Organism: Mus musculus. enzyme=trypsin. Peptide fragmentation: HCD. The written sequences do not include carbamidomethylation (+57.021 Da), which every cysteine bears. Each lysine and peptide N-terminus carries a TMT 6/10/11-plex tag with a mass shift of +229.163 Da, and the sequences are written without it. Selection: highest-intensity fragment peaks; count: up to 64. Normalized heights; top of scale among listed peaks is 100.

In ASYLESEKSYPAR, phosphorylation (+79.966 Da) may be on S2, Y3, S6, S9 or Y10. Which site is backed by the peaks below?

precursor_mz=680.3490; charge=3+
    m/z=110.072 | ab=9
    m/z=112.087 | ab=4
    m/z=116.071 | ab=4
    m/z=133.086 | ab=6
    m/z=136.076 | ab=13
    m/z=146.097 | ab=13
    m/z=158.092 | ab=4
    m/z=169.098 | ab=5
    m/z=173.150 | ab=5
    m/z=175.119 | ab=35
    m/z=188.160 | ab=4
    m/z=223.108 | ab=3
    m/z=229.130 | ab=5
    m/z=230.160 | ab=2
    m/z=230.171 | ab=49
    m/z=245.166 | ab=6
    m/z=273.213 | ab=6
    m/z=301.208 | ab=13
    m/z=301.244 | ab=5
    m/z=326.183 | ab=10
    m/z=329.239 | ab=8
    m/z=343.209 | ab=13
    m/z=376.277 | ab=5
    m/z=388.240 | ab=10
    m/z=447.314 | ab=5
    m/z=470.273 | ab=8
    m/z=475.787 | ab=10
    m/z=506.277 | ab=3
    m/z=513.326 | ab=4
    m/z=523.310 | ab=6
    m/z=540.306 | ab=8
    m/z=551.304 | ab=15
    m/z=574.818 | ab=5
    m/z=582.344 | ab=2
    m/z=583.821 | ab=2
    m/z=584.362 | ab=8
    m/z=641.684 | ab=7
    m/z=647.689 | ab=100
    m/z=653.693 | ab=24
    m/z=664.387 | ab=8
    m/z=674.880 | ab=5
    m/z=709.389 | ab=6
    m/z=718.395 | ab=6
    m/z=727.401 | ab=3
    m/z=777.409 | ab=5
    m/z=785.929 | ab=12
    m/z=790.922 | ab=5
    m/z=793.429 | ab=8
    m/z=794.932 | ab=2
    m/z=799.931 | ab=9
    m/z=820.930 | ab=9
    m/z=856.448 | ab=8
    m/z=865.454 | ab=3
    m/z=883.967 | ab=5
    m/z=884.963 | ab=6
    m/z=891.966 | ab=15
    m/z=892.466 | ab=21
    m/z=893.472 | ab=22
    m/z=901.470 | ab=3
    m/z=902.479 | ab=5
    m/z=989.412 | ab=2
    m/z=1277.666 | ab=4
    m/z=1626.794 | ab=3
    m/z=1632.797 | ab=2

Compatible with b_3 at 551.304, b_4 at 664.387 and b_5 at 793.429: S6. Not compatible: Y3. Checked against y_6^2+ at 475.787 and y_7^2+ at 540.306: S6 fits, no fit for S9. Modification at S6 explains b_2 at 388.240, b_3 at 551.304 and b_5 at 793.429; modification at S2 does not. The modified site is S6, giving ASYLES(+79.97)EKSYPAR.

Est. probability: 0.99
Annotation: 112.087 [R-NH3 immonium], 136.076 [Y immonium], 158.092 [y_1-NH3], 169.098 [int PA], 175.119 [y_1], 229.130 [y_2-NH3], 230.171 [intact tag], 273.213 [a_1], 301.208 [b_1], 326.183 [y_3-NH3], 343.209 [y_3], 388.240 [b_2], 475.787 [y_6^2+], 506.277 [y_4], 523.310 [a_3], 540.306 [y_7^2+], 551.304 [b_3], 574.818 [y_8-H3PO4^2+], 647.689 [p-H3PO4^3+], 664.387 [b_4], 674.880 [b_8-H3PO4^2+], 718.395 [b_9-H3PO4^2+], 777.409 [y_11-H3PO4^2+], 793.429 [b_5], 799.931 [b_10-H3PO4^2+], 820.930 [y_12-H3PO4^2+], 883.967 [b_12-H3PO4^2+], 1277.666 [y_9-H3PO4]